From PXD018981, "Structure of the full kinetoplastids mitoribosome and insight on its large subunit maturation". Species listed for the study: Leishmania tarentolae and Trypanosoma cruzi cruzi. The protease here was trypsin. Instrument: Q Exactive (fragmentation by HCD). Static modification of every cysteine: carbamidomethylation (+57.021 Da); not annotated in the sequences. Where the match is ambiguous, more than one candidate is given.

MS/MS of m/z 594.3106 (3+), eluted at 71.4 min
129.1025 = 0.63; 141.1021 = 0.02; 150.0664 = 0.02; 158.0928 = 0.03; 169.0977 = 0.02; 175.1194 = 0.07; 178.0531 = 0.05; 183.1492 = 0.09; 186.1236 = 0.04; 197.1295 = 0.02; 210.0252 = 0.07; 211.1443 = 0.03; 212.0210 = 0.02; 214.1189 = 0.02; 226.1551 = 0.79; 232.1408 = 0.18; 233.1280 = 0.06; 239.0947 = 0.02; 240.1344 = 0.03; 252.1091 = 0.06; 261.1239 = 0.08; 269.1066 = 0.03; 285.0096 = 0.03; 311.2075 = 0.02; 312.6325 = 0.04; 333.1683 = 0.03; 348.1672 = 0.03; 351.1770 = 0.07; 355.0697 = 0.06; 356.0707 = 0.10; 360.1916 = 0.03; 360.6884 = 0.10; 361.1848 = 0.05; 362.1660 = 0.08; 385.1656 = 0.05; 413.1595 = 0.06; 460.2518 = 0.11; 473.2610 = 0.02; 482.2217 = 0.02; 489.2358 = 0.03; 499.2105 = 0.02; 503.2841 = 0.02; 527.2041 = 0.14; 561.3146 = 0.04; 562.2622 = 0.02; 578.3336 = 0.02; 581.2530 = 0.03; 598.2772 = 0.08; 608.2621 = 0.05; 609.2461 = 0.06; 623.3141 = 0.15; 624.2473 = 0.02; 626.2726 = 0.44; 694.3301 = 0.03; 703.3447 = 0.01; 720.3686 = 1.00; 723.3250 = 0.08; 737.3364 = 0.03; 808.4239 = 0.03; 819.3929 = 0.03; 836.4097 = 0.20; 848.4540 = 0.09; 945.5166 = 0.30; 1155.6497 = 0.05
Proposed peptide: GSMHNVPIPKPYVEGR
Confidence: 0.99
Modifications: none
Chemical formula: C79H125N23O22S
Calculated monoisotopic mass: 1779.9090 Da
Mass error: +0.5 ppm
Explained intensity: 75%
Cleavages seen: 11 of 15
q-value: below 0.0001
Taxon: Leishmania tarentolae
Neutral mass: 1779.910 Da
Peaks accounted for:
* 158.0928 = y1-NH3
* 175.1194 = y1
* 183.1492 = internal PI-CO
* 186.1236 = internal NV-CO
* 197.1295 = internal VP
* 211.1443 = internal PI
* 214.1189 = internal NV
* 226.1551 = internal PK
* 232.1408 = y2
* 233.1280 = internal PY-CO
* 252.1091 = internal HN
* 261.1239 = internal PY
* 269.1066 = internal MH
* 351.1770 = internal HNV
* 360.1916 = internal PYV
* 360.6884 = y6++
* 361.1848 = y3
* 362.1660 = b7++
* 385.1656 = a4
* 413.1595 = b4
* 460.2518 = y4
* 473.2610 = y8++
* 482.2217 = internal MHNV
* 489.2358 = internal PYVE
* 499.2105 = a5
* 527.2041 = b5
* 578.3336 = y10++
* 598.2772 = a6
* 608.2621 = b6-H2O
* 609.2461 = b6-NH3
* 623.3141 = y5
* 626.2726 = b6
* 703.3447 = y6-NH3
* 720.3686 = y6
* 723.3250 = b7
* 836.4097 = b8
* 945.5166 = y8
* 1155.6497 = y10